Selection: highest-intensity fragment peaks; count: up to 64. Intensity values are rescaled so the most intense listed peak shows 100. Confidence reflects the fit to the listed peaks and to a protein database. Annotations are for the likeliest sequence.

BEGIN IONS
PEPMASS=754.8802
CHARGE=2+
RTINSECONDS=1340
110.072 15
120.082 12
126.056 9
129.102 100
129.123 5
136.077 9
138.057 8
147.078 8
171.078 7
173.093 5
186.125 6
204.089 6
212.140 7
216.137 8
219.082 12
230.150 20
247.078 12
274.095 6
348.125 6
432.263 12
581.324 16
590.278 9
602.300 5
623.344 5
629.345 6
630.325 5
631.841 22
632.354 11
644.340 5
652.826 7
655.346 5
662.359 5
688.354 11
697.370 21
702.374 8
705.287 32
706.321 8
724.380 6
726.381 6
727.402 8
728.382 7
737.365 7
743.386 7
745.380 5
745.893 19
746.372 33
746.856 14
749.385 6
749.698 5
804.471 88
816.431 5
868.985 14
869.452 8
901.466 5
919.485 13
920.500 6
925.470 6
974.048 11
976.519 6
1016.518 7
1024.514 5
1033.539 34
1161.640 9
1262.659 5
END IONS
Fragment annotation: [(432.263, "y4+"), (804.471, "y7+ +PFK"), (919.485, "y8+ +D"), (1033.539, "y9+ +N"), (1161.640, "y10+ +K"), (581.324, "y10++"), (631.841, "y11++ +T"), (697.370, "y12++ +M"), (247.078, "b2+ +DM"), (348.125, "b3+ +T"), (705.287, "b6+ +KND"), (652.826, "b11++"), (1016.518, "y9-NH3+"), (623.344, "y11-NH3++"), (688.354, "y12-H2O++"), (219.082, "a2+"), (746.372, "precursor-NH3++"), (212.140, "TK-H2O internal"), (230.150, "TK internal"), (120.082, "imm(F)")]
Proposed peptide: DMTKNDPFKARVS
How sure: 0.99
Alternative assignments: none
Modified residues: none
Chemical formula: C64H105N19O21S
Calculated monoisotopic mass: 1507.7453 Da
Precursor mass error: +0.4 ppm
Matched intensity: 47%
Protein match: Zyxin (ZYX, Q15942)
Residues: 157-169
Taxon: Homo sapiens
Precursor neutral mass: 1507.746 Da

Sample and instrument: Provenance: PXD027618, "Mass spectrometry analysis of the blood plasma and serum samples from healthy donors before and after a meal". Taxonomy: Homo sapiens. Recorded for this sample: material: blood serum; clinical group: healthy; extract: endogenous peptides (below 10 kDa ultrafiltrate, C18 desalted). Digestion protocol: none (no protease). The measurements were made on Q Exactive HF.